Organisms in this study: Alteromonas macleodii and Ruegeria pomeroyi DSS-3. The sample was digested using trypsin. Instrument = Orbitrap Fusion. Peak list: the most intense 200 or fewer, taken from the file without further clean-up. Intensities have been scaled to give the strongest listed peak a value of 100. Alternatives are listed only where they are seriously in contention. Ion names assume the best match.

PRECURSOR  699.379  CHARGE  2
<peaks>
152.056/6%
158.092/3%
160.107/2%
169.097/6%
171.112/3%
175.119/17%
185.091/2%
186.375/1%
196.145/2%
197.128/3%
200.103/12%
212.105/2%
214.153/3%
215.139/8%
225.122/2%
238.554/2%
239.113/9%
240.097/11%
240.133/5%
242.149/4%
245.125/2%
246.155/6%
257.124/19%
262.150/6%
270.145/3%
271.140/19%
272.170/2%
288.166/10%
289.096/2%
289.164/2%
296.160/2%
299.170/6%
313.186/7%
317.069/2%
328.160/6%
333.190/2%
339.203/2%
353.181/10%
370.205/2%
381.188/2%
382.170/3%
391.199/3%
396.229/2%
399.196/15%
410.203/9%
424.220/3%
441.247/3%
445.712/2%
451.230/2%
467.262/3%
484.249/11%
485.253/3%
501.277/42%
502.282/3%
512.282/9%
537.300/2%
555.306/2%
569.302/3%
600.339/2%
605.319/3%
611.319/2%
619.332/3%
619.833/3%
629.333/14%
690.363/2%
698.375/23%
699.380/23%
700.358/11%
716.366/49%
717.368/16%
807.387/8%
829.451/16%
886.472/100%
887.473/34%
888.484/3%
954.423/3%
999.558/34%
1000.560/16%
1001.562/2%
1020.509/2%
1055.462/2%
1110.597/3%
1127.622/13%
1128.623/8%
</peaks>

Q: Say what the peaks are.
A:
| m/z | ion |
|---|---|
| 175.12 | y_1 +R |
| 262.15 | y_2 +S |
| 333.19 | y_3 +A |
| 501.28 | y_5 +PA |
| 629.33 | y_6 +Q |
| 716.37 | y_7 +S |
| 829.45 | y_8 +I |
| 886.47 | y_9 +G |
| 999.56 | y_10 +L |
| 1127.62 | y_11 +Q |
| 271.14 | b_3 +AAQ |
| 399.20 | b_4 +Q |
| 512.28 | b_5 +L |
| 569.30 | b_6 +G |
| 158.09 | y_1-NH3 |
| 245.13 | y_2-NH3 |
| 484.25 | y_5-NH3 |
| 611.32 | y_6-H2O |
| 1110.60 | y_11-NH3 |
| 555.31 | y_11-H2O++ |
| 619.33 | y_12-H2O++ |
| 619.83 | y_12-NH3++ |
| 381.19 | b_4-H2O |
| 382.17 | b_4-NH3 |
| 690.36 | parent-H2O++ |
| 699.38 | parent++ |
| 169.10 | internal-PA |
| 171.11 | internal-LG |
| 200.10 | internal-AQ |
| 214.15 | internal-QL-CO |
| 240.13 | internal-PAA |
| 242.15 | internal-QL |
| 257.12 | internal-QQ |
| 299.17 | internal-QLG |
| 328.16 | internal-AQQ |
| 370.21 | internal-QQL |
| 441.25 | internal-AQQL |
| 485.25 | y_5-NH3 13C |
| 502.28 | y_5 13C |
| 717.37 | y_7 13C |
| 887.47 | y_9 13C |
| 888.48 | y_9 13C2 |
| 1000.56 | y_10 13C |
| 1001.56 | y_10 13C2 |
| 1128.62 | y_11 13C |

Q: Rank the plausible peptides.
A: AAQQLGISQPAASR, near certain

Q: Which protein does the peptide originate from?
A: Transcriptional regulator, LysR family (SPO0241, Q5LX30, Ruegeria pomeroyi), residues 23 to 36.

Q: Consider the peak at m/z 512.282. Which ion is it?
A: The ion b_5 gives the peak at m/z 512.282; it corresponds to the first 5 residues (AAQQL), charge 1+.

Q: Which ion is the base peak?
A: The annotation at m/z 886.472 is y_9, which stands for the last 9 residues (GISQPAASR), charge 1+.